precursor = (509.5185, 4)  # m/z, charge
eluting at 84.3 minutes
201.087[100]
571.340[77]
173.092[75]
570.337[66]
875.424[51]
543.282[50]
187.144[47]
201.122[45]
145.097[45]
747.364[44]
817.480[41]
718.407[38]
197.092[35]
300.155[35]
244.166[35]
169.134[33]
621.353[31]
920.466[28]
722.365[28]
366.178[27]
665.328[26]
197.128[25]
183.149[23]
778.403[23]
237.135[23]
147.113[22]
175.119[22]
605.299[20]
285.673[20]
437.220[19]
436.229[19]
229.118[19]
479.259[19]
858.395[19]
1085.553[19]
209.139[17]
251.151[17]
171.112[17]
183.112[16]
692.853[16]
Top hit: ATIDIHVAEPLQGEREEK
Certainty: probable, 90%
Calculated mass: 2034.0382 Da | Share of listed intensity explained: 32% | Bonds covered: 6 of 17 | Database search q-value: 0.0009 | Organism: Caenorhabditis elegans | Order taken from the database: A1-T2, I3-H6, V7-E9, P10-L11, G13-E17
Assignments: b2 173.09 | y7 875.42 | y9(2+) 543.28 | a2 145.10 | y6 747.36 | VAE internal 300.16 | DIH internal 366.18 | y1 147.11 | IDIH internal 479.26 | y7-17 858.40 | y9 1085.55 | y12(2+) 692.85

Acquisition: Species in the dataset: Caenorhabditis elegans and Homo sapiens. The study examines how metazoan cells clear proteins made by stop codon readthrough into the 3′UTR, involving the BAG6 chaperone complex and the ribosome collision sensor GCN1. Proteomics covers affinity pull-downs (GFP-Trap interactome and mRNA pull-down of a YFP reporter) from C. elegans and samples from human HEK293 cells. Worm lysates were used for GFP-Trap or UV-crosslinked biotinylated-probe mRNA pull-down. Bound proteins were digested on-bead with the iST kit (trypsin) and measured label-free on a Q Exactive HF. The peptides come from proteins digested with trypsin. Run on Q Exactive HF, fragmented with HCD.